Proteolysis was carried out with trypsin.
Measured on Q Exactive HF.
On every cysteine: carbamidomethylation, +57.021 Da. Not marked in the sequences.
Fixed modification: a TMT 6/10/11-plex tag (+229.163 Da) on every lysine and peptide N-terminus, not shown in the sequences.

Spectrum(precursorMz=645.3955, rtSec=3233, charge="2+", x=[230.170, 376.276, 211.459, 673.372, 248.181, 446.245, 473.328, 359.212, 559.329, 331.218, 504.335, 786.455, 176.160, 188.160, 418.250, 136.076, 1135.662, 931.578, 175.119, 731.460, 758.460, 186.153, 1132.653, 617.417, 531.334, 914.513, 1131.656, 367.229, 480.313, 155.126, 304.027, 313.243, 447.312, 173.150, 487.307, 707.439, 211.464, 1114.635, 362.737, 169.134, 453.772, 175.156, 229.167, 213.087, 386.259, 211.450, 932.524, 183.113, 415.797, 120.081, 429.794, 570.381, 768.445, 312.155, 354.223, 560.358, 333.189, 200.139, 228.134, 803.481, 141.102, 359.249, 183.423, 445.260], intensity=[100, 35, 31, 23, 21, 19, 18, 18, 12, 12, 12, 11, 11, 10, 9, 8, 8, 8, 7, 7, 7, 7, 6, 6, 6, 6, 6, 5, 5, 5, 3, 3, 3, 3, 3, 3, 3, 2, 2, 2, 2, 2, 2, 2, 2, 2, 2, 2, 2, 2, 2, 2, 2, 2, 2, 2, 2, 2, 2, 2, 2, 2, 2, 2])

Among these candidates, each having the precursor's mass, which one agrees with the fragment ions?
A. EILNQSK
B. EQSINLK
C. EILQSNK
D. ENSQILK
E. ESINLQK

Answer: E

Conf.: 99%
Peak labels: 376.28 (y1), 504.34 (y2), 617.42 (y3), 731.46 (y4), 931.58 (y6), 359.21 (b1), 446.25 (b2), 559.33 (b3), 673.37 (b4), 786.46 (b5), 914.51 (b6), 359.25 (y1-NH3), 487.31 (y2-NH3), 768.45 (b5-H2O), 331.22 (a1), 418.25 (a2), 531.33 (a3), 758.46 (a5), 230.17 (whole tag)